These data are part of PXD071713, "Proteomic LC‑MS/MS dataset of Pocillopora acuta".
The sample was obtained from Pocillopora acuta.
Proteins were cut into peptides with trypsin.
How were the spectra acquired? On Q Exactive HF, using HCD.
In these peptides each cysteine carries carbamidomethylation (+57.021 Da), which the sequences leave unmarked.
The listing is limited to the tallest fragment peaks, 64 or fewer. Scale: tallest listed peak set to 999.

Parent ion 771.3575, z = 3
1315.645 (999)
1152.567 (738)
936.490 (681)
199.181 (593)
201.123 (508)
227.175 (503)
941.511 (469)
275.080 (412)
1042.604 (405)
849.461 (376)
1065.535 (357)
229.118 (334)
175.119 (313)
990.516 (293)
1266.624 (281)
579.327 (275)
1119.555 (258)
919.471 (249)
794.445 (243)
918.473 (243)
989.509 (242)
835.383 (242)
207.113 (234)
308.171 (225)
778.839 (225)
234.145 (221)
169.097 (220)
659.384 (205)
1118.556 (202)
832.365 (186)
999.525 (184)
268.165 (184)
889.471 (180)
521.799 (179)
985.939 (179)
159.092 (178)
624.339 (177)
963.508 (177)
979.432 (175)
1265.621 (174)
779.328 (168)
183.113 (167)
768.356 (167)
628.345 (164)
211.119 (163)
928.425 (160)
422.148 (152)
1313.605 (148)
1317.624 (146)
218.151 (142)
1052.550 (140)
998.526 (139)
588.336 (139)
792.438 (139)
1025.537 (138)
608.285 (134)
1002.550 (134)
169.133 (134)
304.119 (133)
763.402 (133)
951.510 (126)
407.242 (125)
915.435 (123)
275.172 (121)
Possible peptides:
1. EVIDWLDQSDGASKEEFESK | strong
Modified residues: none
Chemical formula: C100H150N24O39
Intensity explained: 14%
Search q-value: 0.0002
Measured neutral mass: 2311.051 Da
Annotation:
1315.645 (999) [n/a]
1152.567 (738) [n/a]
936.490 (681) [n/a]
199.181 (593) [n/a]
201.123 (508) [a2+]
227.175 (503) [n/a]
941.511 (469) [n/a]
275.080 (412) [n/a]
1042.604 (405) [n/a]
849.461 (376) [n/a]
1065.535 (357) [n/a]
229.118 (334) [b2+]
175.119 (313) [n/a]
990.516 (293) [n/a]
1266.624 (281) [n/a]
579.327 (275) [n/a]
1119.555 (258) [n/a]
919.471 (249) [n/a]
794.445 (243) [n/a]
918.473 (243) [n/a]
989.509 (242) [n/a]
835.383 (242) [y15++]
207.113 (234) [n/a]
308.171 (225) [n/a]
778.839 (225) [y14++]
234.145 (221) [y2+]
169.097 (220) [n/a]
659.384 (205) [n/a]
1118.556 (202) [n/a]
832.365 (186) [n/a]
999.525 (184) [n/a]
268.165 (184) [n/a]
889.471 (180) [n/a]
521.799 (179) [n/a]
985.939 (179) [y17++]
159.092 (178) [immonium W]
624.339 (177) [n/a]
963.508 (177) [n/a]
979.432 (175) [n/a]
1265.621 (174) [n/a]
779.328 (168) [n/a]
183.113 (167) [n/a]
768.356 (167) [n/a]
628.345 (164) [n/a]
211.119 (163) [n/a]
928.425 (160) [y16++]
422.148 (152) [n/a]
1313.605 (148) [y12+]
1317.624 (146) [n/a]
218.151 (142) [n/a]
1052.550 (140) [n/a]
998.526 (139) [n/a]
588.336 (139) [n/a]
792.438 (139) [n/a]
1025.537 (138) [n/a]
608.285 (134) [n/a]
1002.550 (134) [n/a]
169.133 (134) [n/a]
304.119 (133) [n/a]
763.402 (133) [n/a]
951.510 (126) [n/a]
407.242 (125) [n/a]
915.435 (123) [n/a]
275.172 (121) [n/a]
Likely interfering peptide: ILYSESGNVFSGIR, charge 2, m/z 771.40; its peaks: y1+ at 175.119, b2+ at 227.175, y5+ at 579.327, y7+ at 792.438, y8+ at 849.461, y9+ at 936.490, y10+ at 1065.535, y11+ at 1152.567